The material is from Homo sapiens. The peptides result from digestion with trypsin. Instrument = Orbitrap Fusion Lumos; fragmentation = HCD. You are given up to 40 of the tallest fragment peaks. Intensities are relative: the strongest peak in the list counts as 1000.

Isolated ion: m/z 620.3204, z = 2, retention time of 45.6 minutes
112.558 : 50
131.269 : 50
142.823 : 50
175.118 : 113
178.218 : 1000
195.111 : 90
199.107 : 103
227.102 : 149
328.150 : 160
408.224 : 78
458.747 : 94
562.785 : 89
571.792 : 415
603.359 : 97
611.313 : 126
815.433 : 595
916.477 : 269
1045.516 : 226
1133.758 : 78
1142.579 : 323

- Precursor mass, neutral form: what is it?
  From (m/z − 1.00728) × 2 we get 1238.626 Da.

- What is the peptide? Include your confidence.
  PPETPDSK[GG]VR
Conf.: 0.99

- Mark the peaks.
  175.12: y1 | 195.11: b2 | 199.11: int TP | 227.10: int PE | 328.15: int PET | 408.22: y6++ | 458.75: y7++ | 562.79: y9-H2O++ | 571.79: y9++ | 603.36: y4 | 611.31: p-H2O++ | 815.43: y6 | 916.48: y7 | 1045.52: y8 | 1142.58: y9

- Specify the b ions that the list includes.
  b2.

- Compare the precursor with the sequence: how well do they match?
  The m/z calculates to 620.3200, so the error is +0.6 ppm.

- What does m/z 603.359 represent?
  m/z 603.359 corresponds to y4, i.e. the last 4 residues (SKVR), charge 1+.